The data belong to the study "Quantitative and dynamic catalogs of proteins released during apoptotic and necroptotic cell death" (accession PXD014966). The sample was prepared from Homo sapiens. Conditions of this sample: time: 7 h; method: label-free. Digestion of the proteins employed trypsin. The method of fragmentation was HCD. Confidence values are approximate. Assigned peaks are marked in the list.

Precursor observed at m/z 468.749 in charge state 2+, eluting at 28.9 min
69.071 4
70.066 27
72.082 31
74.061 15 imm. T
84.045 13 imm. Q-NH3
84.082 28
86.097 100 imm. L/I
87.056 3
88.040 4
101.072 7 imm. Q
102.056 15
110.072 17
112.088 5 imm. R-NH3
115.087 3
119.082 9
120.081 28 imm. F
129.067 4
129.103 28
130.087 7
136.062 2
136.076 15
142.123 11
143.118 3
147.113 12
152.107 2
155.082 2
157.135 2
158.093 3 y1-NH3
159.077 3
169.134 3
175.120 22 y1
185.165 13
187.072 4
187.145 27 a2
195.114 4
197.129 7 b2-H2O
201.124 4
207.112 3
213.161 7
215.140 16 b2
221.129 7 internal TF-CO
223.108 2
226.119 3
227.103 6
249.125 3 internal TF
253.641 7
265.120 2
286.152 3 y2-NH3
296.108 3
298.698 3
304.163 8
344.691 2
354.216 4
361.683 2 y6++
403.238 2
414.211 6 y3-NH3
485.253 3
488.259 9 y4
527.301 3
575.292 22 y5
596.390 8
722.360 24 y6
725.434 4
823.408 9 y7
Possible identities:
* ITFSGQQR (high)
Formula: C40H65N13O13 | Protein's organism: Homo sapiens | Precursor neutral mass: 935.483 Da